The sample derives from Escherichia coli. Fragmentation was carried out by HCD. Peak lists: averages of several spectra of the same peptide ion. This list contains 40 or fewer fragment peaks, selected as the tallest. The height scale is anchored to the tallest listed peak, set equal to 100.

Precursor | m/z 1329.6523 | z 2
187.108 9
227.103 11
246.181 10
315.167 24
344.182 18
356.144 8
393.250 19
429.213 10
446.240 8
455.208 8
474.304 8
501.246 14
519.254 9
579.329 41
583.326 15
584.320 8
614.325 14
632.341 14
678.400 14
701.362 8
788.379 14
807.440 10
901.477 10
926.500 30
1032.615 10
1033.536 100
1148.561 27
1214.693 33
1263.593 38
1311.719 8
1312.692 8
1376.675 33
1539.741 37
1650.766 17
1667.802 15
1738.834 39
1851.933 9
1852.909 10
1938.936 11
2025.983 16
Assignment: SVQFGLSSLAQ[Deamidated]YIDDPEEVWFVK
Match probability: 99%
PTMs: deamidation on Q11
Calculated monoisotopic mass: 2657.2901 Da
Share of listed intensity explained: 66%
Source protein: Uncharacterized chaperone protein YegD (yegD, P36928)
Protein positions: 85-107
Protein's organism: Escherichia coli
Residues whose order the peaks leave open: S1-V2, F4-G5, L9-Q11, P16-E17, V22-K23
Peaks accounted for: 187.108 [b2+]; 227.103 [int PE]; 246.181 [y2+]; 315.167 [b3+]; 356.144 [int PEE]; 393.250 [y3+]; 446.240 [int QFGL]; 455.208 [int PEEV]; 501.246 [b5-H2O+]; 519.254 [b5+]; 579.329 [y4+]; 614.325 [b6-H2O+]; 632.341 [b6+]; 678.400 [y5+]; 701.362 [b7-H2O+]; 807.440 [y6+]; 901.477 [b9-H2O+]; 1033.536 [y8+]; 1148.561 [y9+]; 1263.593 [y10+]; 1376.675 [y11+]; 1539.741 [y12+]; 1650.766 [y13-H2O+]; 1852.909 [y15+]